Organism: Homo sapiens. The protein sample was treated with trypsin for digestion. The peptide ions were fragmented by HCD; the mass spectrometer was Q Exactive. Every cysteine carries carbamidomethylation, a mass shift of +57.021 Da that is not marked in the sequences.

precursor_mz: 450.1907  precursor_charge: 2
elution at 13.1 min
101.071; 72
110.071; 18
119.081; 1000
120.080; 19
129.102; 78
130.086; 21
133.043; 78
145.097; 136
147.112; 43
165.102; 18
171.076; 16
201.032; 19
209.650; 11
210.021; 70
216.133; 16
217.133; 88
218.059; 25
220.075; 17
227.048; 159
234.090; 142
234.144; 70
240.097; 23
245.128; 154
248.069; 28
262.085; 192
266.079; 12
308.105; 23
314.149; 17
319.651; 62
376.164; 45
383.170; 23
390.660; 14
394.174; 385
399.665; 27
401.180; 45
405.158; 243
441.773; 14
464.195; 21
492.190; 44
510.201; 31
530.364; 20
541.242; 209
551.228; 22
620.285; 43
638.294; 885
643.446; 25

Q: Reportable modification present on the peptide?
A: No modifications to list.

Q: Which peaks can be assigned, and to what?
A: 147.112 y1 +K | 234.144 y2 +S | 394.174 y3 +C | 541.242 y4 +F | 638.294 y5 +P | 319.651 y5^2+ | 399.665 y6^2+ +C | 262.085 b2 +TC | 129.102 y1-H2O | 130.086 y1-NH3 | 216.133 y2-H2O | 376.164 y3-H2O | 620.285 y5-H2O | 390.660 y6-H2O^2+ | 234.090 a2 | 217.133 internal-PF-CO | 220.075 internal-CS-CO | 245.128 internal-PF | 248.069 internal-CS | 308.105 internal-FC | 405.158 internal-CPF | 492.190 internal-PFCS | 120.080 immonium F | 133.043 immonium C(cam)

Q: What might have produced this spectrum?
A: TCPFCSK [confident]

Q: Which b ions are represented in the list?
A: b2.

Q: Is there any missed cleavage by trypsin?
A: None present.

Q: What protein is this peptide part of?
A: Prostaglandin E synthase 2 (PTGES2, Q9H7Z7), residues 109 to 115.